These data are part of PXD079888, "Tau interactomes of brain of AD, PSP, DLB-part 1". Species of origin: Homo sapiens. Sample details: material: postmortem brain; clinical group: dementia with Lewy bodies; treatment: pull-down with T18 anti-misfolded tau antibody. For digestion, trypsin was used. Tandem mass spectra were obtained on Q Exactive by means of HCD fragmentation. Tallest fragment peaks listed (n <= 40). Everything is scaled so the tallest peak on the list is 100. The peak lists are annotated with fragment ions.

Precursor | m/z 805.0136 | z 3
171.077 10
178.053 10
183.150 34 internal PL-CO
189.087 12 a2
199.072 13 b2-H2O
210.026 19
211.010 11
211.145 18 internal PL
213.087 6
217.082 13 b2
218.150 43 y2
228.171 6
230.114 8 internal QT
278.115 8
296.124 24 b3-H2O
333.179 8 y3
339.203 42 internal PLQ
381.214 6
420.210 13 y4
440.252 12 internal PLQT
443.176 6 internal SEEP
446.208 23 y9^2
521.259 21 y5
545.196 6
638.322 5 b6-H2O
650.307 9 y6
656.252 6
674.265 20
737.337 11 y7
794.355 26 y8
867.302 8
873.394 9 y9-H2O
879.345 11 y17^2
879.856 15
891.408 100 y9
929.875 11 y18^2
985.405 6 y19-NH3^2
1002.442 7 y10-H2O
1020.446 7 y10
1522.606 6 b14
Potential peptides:
  ESPLQTPTEDGSEEPGSETSDAK with a sodium ion in place of a proton (+21.982 Da) (unlocalised) [0.90]
Taxon: Homo sapiens
Measured neutral mass: 2412.019 Da